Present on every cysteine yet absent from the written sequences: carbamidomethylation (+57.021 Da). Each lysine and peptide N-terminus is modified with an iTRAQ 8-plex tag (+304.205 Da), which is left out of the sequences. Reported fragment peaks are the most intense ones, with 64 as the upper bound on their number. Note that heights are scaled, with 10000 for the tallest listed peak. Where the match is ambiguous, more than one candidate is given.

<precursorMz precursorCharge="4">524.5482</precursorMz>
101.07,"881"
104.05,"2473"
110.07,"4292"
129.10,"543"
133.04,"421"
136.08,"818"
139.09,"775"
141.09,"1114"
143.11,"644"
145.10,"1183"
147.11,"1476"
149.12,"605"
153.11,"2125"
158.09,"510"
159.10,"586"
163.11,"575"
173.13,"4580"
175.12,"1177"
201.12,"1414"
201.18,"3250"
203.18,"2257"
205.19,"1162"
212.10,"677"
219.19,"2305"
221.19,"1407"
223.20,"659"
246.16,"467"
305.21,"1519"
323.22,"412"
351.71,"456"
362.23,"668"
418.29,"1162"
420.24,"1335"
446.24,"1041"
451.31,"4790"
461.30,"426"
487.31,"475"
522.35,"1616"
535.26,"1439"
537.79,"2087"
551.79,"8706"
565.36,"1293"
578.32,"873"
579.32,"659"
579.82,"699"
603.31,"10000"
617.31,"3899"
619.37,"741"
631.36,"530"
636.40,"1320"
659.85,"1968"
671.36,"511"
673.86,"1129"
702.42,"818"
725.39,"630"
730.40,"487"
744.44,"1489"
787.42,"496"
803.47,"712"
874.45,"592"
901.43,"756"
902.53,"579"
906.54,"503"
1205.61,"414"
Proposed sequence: DDSLRPNMILNAK
Match confidence: 0.99
Mods: only the fixed ones | Chemical formula: C76[13C]14H155N25[15N]2O27S | Calculated mass: 2094.1717 Da | Precursor mass error: -3.8 ppm | Share of listed intensity explained: 33% | Bond coverage: 9 of 12 | Protein match: Vacuolar protein sorting 13 homolog C (VPS13C, A0A452FH58) | Organism: Capra hircus | Precursor neutral mass: 2094.164 Da | Order taken from the database: S3-R5, P6-N7
Ions assigned:
- 104.05: imm. M
- 305.21: cleaved tag
- 420.24: b1
- 446.24: b5 2+
- 451.31: y1
- 522.35: y2
- 535.26: b2
- 551.79: b7 2+
- 617.31: b8 2+
- 619.37: y3-NH3
- 636.40: y3
- 673.86: b9 2+
- 730.40: b10 2+
- 787.42: b11 2+
- 874.45: b5-NH3

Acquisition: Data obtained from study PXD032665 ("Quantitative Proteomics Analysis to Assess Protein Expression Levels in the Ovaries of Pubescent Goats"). The sample material stems from Capra hircus. Recorded for this sample: strain: Anhui white goat; material: ovary; itraq mix: prepubertal and pubertal ovaries. Protease for the digest: trypsin. The instrument was Q Exactive HF.